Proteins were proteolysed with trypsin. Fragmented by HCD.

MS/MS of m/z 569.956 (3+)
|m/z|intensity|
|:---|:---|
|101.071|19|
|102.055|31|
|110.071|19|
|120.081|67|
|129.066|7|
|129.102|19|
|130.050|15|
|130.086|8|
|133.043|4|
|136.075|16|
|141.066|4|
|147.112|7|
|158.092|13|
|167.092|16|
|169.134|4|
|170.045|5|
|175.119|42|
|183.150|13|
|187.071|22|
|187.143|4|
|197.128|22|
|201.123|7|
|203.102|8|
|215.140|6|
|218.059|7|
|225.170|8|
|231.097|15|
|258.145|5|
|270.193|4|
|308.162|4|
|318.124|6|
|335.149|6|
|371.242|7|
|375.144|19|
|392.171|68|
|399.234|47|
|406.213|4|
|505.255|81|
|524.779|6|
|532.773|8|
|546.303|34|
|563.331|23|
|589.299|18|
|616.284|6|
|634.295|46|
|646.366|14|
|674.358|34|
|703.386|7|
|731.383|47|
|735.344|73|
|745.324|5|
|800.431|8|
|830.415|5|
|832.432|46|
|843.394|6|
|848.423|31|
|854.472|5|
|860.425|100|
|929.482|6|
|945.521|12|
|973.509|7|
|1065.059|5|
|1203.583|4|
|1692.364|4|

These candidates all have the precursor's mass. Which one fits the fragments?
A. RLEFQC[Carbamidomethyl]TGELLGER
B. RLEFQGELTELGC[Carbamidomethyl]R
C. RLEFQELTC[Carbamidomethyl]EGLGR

Best fit: B
The b and y ions that match come to 5 for A, 14 for B and 5 for C.

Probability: 99%
Marked peaks: 175.119 y1; 335.149 y2; 392.171 y3; 505.255 y4; 634.295 y5; 735.344 y6; 848.423 y7; 270.193 b2; 399.234 b3; 546.303 b4; 674.358 b5; 731.383 b6; 860.425 b7; 973.509 b8; 158.092 y1-17; 318.124 y2-17; 375.144 y3-17; 616.284 y5-18; 830.415 y7-18; 843.394 b7-17; 371.242 a3; 646.366 a5; 703.386 a6; 832.432 a7; 187.071 GE internal; 187.143 LT-28 internal; 197.128 LT-18 internal; 203.102 TE-28 internal; 215.140 LT internal; 218.059 GC[Carbamidomethyl] internal; 231.097 TE internal; 101.071 immonium Q; 102.055 immonium E; 120.081 immonium F; 133.043 immonium C(cam)